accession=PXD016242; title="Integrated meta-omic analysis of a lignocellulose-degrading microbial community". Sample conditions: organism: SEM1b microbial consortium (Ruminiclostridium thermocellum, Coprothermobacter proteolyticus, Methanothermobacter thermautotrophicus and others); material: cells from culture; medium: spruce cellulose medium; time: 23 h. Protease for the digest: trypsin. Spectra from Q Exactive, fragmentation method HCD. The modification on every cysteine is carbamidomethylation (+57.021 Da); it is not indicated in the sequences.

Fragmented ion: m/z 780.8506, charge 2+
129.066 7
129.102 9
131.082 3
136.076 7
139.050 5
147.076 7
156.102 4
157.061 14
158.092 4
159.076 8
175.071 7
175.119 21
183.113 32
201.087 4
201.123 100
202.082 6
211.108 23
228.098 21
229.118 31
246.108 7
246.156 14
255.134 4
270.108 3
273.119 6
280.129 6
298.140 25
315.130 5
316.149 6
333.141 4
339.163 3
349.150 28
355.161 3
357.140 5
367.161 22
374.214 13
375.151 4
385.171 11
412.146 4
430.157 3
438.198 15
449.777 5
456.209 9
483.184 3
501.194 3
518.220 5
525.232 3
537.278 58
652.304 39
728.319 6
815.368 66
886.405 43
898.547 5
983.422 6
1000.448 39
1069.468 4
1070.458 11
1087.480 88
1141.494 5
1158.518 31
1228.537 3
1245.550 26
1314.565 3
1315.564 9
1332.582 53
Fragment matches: 175.119 (y(1)), 246.156 (y(2)), 374.214 (y(3)), 537.278 (y(4)), 652.304 (y(5)), 815.368 (y(6)), 886.405 (y(7)), 1000.448 (y(8)), 1087.480 (y(9)), 1158.518 (y(10)), 1245.550 (y(11)), 1332.582 (y(12)), 229.118 (b(2)), 316.149 (b(3)), 158.092 (y(1)-NH3), 983.422 (y(8)-NH3), 1069.468 (y(9)-H2O), 1070.458 (y(9)-NH3), 1141.494 (y(10)-NH3), 1314.565 (y(12)-H2O), 211.108 (b(2)-H2O), 298.140 (b(3)-H2O), 385.171 (b(4)-H2O), 456.209 (b(5)-H2O), 728.319 (b(8)-H2O), 201.123 (a(2)), 131.082 (internal SA-CO), 147.076 (internal SS-CO), 157.061 (internal SS-H2O), 159.076 (internal SA), 175.071 (internal SS), 202.082 (internal SN), 228.098 (internal SSA-H2O), 246.108 (internal SSA), 273.119 (internal ASN), 333.141 (internal SSAS), 349.150 (internal NAY), 136.076 (imm. Y)
Peptide: EVSSASNAYDYQAR (confidence 99%)
Molecular formula: C65H97N19O26 | Monoisotopic mass: 1559.6852 Da | Mass error: +0.9 ppm | Explained intensity: 83% | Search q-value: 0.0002 | Order not fixed by the main ion series: E1-V2